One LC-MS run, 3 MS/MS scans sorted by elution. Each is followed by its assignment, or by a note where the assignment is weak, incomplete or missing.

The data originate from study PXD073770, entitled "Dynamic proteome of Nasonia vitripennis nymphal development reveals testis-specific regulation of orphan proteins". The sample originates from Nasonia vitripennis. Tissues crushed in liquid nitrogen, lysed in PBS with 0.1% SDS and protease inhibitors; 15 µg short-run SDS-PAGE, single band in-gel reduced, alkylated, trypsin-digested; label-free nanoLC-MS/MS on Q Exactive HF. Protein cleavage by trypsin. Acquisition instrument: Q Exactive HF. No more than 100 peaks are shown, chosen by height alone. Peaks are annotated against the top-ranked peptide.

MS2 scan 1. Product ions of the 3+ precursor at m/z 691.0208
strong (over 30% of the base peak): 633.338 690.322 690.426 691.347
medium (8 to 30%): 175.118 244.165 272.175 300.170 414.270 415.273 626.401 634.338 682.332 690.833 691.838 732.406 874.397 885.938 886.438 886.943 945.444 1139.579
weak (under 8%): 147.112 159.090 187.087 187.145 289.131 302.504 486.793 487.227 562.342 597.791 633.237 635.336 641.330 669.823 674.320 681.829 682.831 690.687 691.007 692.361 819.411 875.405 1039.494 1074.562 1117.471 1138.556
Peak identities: 147.112 -> y1, 159.090 -> imm. W, 272.175 -> a2, 289.131 -> C[+57.0215]K internal, 300.170 -> b2, 633.338 -> y5, 634.338 -> y5 13C, 635.336 -> y5 13C2, 669.823 -> b11++, 690.687 -> p+++, 732.406 -> y6, 885.938 -> y15++, 886.438 -> y15++ 13C, 886.943 -> y15++ 13C2, 1074.562 -> y9
Shortlist:
* LWSNTHKEDQVVPTC[+57.0215]KK as its M+1 isotope - 90%
Modifications: carbamidomethylation on C15
Formula: C90H144N26O28S
Share of listed intensity explained: 29%
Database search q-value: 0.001
Species: Nasonia vitripennis

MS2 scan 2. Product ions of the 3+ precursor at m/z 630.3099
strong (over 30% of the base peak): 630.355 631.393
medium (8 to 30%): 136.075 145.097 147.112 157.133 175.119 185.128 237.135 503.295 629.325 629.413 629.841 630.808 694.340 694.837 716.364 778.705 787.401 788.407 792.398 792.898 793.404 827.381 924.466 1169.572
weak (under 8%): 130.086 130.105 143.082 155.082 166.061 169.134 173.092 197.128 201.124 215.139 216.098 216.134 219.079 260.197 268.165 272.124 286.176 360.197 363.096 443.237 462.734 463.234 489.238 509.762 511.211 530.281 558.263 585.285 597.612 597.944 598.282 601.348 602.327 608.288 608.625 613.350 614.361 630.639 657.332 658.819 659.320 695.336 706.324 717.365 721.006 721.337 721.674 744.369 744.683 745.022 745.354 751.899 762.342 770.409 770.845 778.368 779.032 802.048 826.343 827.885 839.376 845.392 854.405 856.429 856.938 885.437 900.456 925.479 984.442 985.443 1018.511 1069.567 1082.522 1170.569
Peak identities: no ion series assigned
Shortlist: no confident match

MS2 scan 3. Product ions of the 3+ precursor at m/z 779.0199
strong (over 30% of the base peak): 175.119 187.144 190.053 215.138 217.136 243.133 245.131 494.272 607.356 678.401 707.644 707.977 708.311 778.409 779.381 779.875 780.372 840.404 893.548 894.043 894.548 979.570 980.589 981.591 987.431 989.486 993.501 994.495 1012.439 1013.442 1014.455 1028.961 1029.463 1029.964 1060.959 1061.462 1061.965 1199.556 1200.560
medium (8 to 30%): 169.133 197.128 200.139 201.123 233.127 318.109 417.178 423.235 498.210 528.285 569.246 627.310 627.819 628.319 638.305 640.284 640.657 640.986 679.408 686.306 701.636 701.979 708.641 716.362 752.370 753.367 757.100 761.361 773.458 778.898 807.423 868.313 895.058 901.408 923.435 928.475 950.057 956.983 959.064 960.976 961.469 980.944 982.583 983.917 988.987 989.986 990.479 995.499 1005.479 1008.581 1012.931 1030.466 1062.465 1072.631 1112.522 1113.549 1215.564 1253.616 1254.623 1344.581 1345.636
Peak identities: 175.119 -> y1, 187.144 -> a2, 197.128 -> b2-H2O, 215.138 -> b2, 423.235 -> y3, 494.272 -> y4, 607.356 -> y5, 627.310 -> y11++, 678.401 -> y6, 679.408 -> y6 13C, 707.644 -> y20+++, 707.977 -> y20+++ 13C, 708.311 -> y20+++ 13C2, 708.641 -> y20+++ 13C3, 983.917 -> y18++, 993.501 -> y9, 1012.439 -> y19++, 1028.961 -> y20-CH4SO++, 1029.463 -> y20-CH4SO++ 13C, 1029.964 -> y20-CH4SO++ 13C2, 1030.466 -> y20-CH4SO++ 13C3, 1060.959 -> y20++, 1061.462 -> y20++ 13C, 1061.965 -> y20++ 13C2, 1062.465 -> y20++ 13C3, 1253.616 -> y11, 1254.623 -> y11 13C
Shortlist:
* ITPGTGGM[+15.9949]EAEPYGEEALAFTR and a sodium ion in place of a proton (+21.982 Da), position not fixed by the fragments - 85%
* ITP[+15.9949]GTGGMEAEPYGEEALAFTR with a sodium ion in place of a proton (+21.982 Da) (unlocalised) - 5%
Positional isomers that this scan does not fully resolve.